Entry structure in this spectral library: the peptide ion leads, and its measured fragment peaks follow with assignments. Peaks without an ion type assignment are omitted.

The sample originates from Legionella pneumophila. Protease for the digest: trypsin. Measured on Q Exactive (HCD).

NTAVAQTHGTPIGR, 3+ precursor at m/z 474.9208
mz 188.103 | i 1000 | assignment a2
mz 216.098 | i 933 | assignment b2
mz 600.347 | i 862 | assignment y6
mz 519.278 | i 841 | assignment y10^2+
mz 737.406 | i 754 | assignment y7
mz 442.278 | i 574 | assignment y4
mz 838.453 | i 506 | assignment y8
mz 568.813 | i 484 | assignment y11^2+
mz 175.119 | i 477 | assignment y1
mz 110.072 | i 465 | assignment imm H
mz 604.331 | i 395 | assignment y12^2+
mz 543.324 | i 230 | assignment y5
mz 101.071 | i 206 | assignment imm Q
mz 1037.548 | i 200 | assignment y10
mz 198.087 | i 193 | assignment b2-H2O
mz 287.135 | i 177 | assignment b3
mz 269.124 | i 174 | assignment b3-H2O
mz 510.272 | i 170 | assignment y10-H2O^2+
mz 199.071 | i 161 | assignment b2-NH3
mz 369.206 | i 158 | assignment y7^2+
mz 232.141 | i 155 | assignment y2
Posterior probability: 99%

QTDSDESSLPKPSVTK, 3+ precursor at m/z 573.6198
mz 756.462 | i 1000 | assignment y7
mz 531.314 | i 548 | assignment y5
mz 129.102 | i 514 | assignment y1-H2O
mz 147.113 | i 466 | assignment y1
mz 248.160 | i 347 | assignment y2
mz 185.092 | i 324 | assignment int PS
mz 213.087 | i 259 | assignment b2-NH3
mz 567.616 | i 253 | assignment precursor-H2O^3+
mz 226.155 | i 252 | assignment int PK
mz 130.086 | i 232 | assignment y1-NH3
mz 832.296 | i 212 | assignment b8-H2O
mz 175.072 | i 202 | assignment int SS
mz 230.114 | i 195 | assignment b2
mz 644.344 | i 175 | assignment y12^2+
mz 687.860 | i 157 | assignment y13^2+
mz 522.309 | i 152 | assignment y10^2+
mz 956.577 | i 149 | assignment y9
mz 745.371 | i 145 | assignment y14^2+
mz 203.066 | i 143 | assignment int DS
mz 378.734 | i 140 | assignment y7^2+
mz 610.355 | i 137 | assignment int PKPSVT
mz 509.309 | i 135 | assignment int PKPSV
mz 101.071 | i 135 | assignment a1
mz 586.829 | i 131 | assignment y11^2+
mz 945.378 | i 125 | assignment b9-H2O
mz 328.114 | i 123 | assignment b3-NH3
mz 658.231 | i 114 | assignment b6-H2O
mz 529.190 | i 112 | assignment b5-H2O
mz 1043.611 | i 109 | assignment y10
mz 217.082 | i 107 | assignment int TD
mz 332.109 | i 97 | assignment int SDE
mz 212.103 | i 96 | assignment b2-H2O
mz 201.124 | i 88 | assignment int SL
mz 173.129 | i 86 | assignment int SL-CO
mz 245.077 | i 84 | assignment int DE
mz 202.119 | i 77 | assignment a2
Posterior probability: 99%

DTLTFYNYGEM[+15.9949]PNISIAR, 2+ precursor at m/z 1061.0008
mz 770.452 | i 1000 | assignment y7
mz 413.203 | i 565 | assignment b4-H2O
mz 446.272 | i 491 | assignment y4
mz 1103.552 | i 469 | assignment y10
mz 1039.554 | i 436 | assignment y10-CH4SO
mz 312.155 | i 272 | assignment b3-H2O
mz 1316.661 | i 268 | assignment y12-CH4SO
mz 917.488 | i 251 | assignment y8
mz 246.156 | i 250 | assignment y2
mz 560.272 | i 242 | assignment b5-H2O
mz 1380.661 | i 241 | assignment y12
mz 1266.616 | i 238 | assignment y11
mz 431.213 | i 231 | assignment b4
mz 217.082 | i 187 | assignment b2
mz 1479.721 | i 169 | assignment y13-CH4SO
mz 1202.619 | i 164 | assignment y11-CH4SO
mz 175.119 | i 157 | assignment y1
mz 853.491 | i 152 | assignment y8-CH4SO
mz 1543.723 | i 150 | assignment y13
mz 330.166 | i 134 | assignment b3
mz 200.139 | i 131 | assignment int NI-CO
mz 1046.530 | i 130 | assignment y9
mz 228.134 | i 129 | assignment int NI
mz 120.081 | i 126 | assignment imm F
mz 215.139 | i 124 | assignment int TL
mz 221.128 | i 112 | assignment int TF-CO
mz 359.240 | i 112 | assignment y3
mz 136.076 | i 106 | assignment imm Y
mz 278.113 | i 103 | assignment int YN
mz 723.336 | i 102 | assignment b6-H2O
mz 197.129 | i 95 | assignment int TL-H2O
mz 249.123 | i 79 | assignment int TF
mz 578.281 | i 41 | assignment b5
mz 559.356 | i 40 | assignment y5
mz 189.087 | i 39 | assignment a2
mz 1626.789 | i 36 | assignment y14-CH4SO
mz 1690.786 | i 35 | assignment y14
Posterior probability: 99%

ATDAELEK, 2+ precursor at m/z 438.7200
mz 704.347 | i 1000 | assignment y6
mz 145.097 | i 744 | assignment a2
mz 173.092 | i 439 | assignment b2
mz 589.319 | i 423 | assignment y5
mz 129.102 | i 401 | assignment y1-H2O
mz 147.113 | i 270 | assignment y1
mz 389.239 | i 246 | assignment y3
mz 805.395 | i 243 | assignment y7
mz 316.114 | i 240 | assignment int DAE
mz 276.155 | i 189 | assignment y2
mz 155.082 | i 168 | assignment b2-H2O
mz 217.082 | i 134 | assignment int TD
mz 258.145 | i 131 | assignment y2-H2O
mz 518.283 | i 119 | assignment y4
mz 130.086 | i 113 | assignment y1-NH3
mz 270.109 | i 95 | assignment b3-H2O
mz 187.071 | i 90 | assignment int DA
mz 429.198 | i 85 | assignment int DAEL
mz 243.134 | i 64 | assignment int EL
mz 159.076 | i 61 | assignment int DA-CO
mz 288.119 | i 58 | assignment b3
mz 201.087 | i 55 | assignment int AE
mz 500.272 | i 49 | assignment y4-H2O
mz 417.163 | i 34 | assignment int TDAE
mz 189.087 | i 34 | assignment int TD-CO
Posterior probability: 99%

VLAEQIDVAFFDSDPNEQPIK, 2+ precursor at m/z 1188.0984
mz 825.447 | i 1000 | assignment y7
mz 1507.709 | i 473 | assignment y13
mz 357.250 | i 453 | assignment y3
mz 1289.601 | i 396 | assignment y11
mz 1142.531 | i 296 | assignment y10
mz 442.230 | i 291 | assignment int LAEQ
mz 769.411 | i 287 | assignment b7
mz 1436.671 | i 283 | assignment y12
mz 329.146 | i 247 | assignment int AEQ
mz 541.299 | i 237 | assignment b5
mz 213.160 | i 230 | assignment b2
mz 1027.505 | i 212 | assignment y9
mz 201.087 | i 185 | assignment int AE
mz 868.478 | i 169 | assignment b8
mz 1721.802 | i 154 | assignment y15
mz 258.108 | i 153 | assignment int EQ
mz 468.282 | i 152 | assignment y4-NH3
mz 284.197 | i 148 | assignment b3
mz 654.383 | i 140 | assignment b6
mz 413.239 | i 117 | assignment b4
mz 101.072 | i 85 | assignment imm Q
mz 469.205 | i 80 | assignment int PNEQ
mz 1606.778 | i 64 | assignment y14
mz 636.372 | i 63 | assignment b6-H2O
mz 185.165 | i 61 | assignment a2
mz 120.081 | i 58 | assignment imm F
mz 314.171 | i 58 | assignment int LAE
mz 467.298 | i 58 | assignment y4-H2O
mz 485.308 | i 52 | assignment y4
mz 524.270 | i 50 | assignment b5-NH3
mz 385.244 | i 48 | assignment a4
mz 147.113 | i 48 | assignment y1
mz 637.354 | i 45 | assignment b6-NH3
mz 130.087 | i 44 | assignment y1-NH3
mz 129.102 | i 44 | assignment y1-H2O
mz 523.289 | i 42 | assignment b5-H2O
mz 513.304 | i 41 | assignment a5
mz 212.103 | i 41 | assignment int PN
Posterior probability: 99%